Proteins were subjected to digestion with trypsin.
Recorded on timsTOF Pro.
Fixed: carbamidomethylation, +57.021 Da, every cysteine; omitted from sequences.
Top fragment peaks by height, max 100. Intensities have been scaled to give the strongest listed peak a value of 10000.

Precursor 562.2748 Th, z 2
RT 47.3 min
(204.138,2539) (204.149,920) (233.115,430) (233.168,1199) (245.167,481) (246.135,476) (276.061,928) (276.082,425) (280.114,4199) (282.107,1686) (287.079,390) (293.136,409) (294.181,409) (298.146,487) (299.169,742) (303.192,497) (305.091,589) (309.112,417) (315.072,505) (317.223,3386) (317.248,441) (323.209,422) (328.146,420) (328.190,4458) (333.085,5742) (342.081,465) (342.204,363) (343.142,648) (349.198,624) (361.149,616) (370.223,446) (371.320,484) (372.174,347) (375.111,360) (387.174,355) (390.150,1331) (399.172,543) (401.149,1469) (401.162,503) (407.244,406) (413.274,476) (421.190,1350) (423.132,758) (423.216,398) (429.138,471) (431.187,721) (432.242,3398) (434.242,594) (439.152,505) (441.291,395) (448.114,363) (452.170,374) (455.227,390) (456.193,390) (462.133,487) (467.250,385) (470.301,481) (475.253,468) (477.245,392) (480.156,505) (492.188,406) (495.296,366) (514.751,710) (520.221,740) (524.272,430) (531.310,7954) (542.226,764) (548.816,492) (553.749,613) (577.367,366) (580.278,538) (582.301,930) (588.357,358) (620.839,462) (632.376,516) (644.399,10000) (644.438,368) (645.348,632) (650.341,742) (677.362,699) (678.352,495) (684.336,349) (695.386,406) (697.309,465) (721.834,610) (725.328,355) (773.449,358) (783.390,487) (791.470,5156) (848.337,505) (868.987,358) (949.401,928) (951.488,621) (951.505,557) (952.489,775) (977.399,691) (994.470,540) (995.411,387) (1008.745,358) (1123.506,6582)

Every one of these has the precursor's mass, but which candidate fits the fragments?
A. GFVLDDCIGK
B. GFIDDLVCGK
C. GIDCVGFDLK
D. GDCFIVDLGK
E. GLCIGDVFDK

Which one? D, GDCFIVDLGK. Matched b and y fragment ions: 3 for A, 1 for B, 0 for C, 9 for D and 0 for E.

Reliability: 99%
Ion assignments: 204.138: y2+; 317.223: y3+; 432.242: y4+; 531.310: y5+; 644.399: y6+; 791.470: y7+; 951.505: y8+; 333.085: b3+; 480.156: b4+; 773.449: y7-H2O+; 467.250: y8-H2O++; 315.072: b3-H2O+; 305.091: a3+; 328.190: internal-IVD; 421.190: internal-CFI; 423.132: internal-DCF; 475.253: internal-FIVD